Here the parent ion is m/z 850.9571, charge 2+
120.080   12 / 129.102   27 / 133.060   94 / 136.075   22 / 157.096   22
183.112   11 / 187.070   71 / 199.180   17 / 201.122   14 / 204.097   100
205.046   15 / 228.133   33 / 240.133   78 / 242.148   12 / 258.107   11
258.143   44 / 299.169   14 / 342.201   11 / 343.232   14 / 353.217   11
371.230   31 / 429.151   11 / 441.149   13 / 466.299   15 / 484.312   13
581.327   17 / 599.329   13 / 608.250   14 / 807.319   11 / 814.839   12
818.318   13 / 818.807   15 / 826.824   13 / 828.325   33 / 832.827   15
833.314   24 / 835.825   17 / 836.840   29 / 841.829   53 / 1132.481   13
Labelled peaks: 133.060: y1 +N | 204.097: y2 +A | 258.143: b3 +GTV | 371.230: b4 +L | 484.312: b5 +L | 187.070: y2-NH3 | 240.133: b3-H2O | 353.217: b4-H2O | 466.299: b5-H2O | 581.327: b6-H2O | 343.232: a4 | 129.102: internal-GV-CO | 157.096: internal-GV | 183.112: internal-TV-H2O | 201.122: internal-TV | 228.133: internal-AGV | 242.148: internal-LQ | 258.107: internal-QE | 299.169: internal-AGVA | 342.201: internal-LLD
Peptide matches:
1. GTVLLDLQETSLAGVAN (prob. 0.90)
Elemental formula: C73H125N19O27
Calculated monoisotopic mass: 1699.8992 Da
Precursor error: +0.2 ppm
Explained intensity: 64%
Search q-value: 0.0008
Neutral mass: 1699.900 Da
Residues the ladder does not order: G1-V3, D6-V15

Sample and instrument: Proteins were subjected to digestion with trypsin. Setup: Q Exactive HF, HCD.